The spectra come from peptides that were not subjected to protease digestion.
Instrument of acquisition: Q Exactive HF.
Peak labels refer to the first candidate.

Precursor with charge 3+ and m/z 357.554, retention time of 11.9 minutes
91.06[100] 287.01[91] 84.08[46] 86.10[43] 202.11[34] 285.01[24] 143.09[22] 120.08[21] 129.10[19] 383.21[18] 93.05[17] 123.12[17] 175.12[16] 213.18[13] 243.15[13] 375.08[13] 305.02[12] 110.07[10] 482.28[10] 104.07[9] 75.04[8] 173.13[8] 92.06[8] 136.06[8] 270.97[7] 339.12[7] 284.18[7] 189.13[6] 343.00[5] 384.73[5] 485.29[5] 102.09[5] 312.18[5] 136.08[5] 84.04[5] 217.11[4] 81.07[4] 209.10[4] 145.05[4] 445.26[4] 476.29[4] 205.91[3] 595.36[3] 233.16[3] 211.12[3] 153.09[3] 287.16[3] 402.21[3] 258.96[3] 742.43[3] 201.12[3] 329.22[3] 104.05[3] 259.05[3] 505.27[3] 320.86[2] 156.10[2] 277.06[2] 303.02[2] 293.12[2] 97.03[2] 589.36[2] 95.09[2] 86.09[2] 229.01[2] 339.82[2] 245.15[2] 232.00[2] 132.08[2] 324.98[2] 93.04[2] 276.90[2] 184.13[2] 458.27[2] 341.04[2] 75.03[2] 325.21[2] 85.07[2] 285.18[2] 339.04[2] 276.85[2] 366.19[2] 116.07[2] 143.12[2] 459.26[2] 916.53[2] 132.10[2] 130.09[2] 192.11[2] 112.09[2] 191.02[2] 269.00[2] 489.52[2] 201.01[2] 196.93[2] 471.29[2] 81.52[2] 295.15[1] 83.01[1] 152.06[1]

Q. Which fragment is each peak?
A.
K-NH3 immonium 84.08
L/I immonium 86.10
H immonium 110.07
R-NH3 immonium 112.09
F immonium 120.08
y1 175.12
y3++ 192.11
y2-NH3 295.15
y2 312.18
b3 329.22
y3-NH3 366.19
y3 383.21
b4-H2O 458.27
b4-NH3 459.26
b4 476.29
y4 482.28
b5 589.36
y5 595.36
y6 742.43

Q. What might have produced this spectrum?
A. KSIFLVAHR [0.99]

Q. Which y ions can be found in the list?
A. y1, y2, y3, y4, y5 and y6.

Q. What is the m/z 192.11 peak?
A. Peak at m/z 192.11, assigned y3++: the last 3 residues (AHR), charge 2+.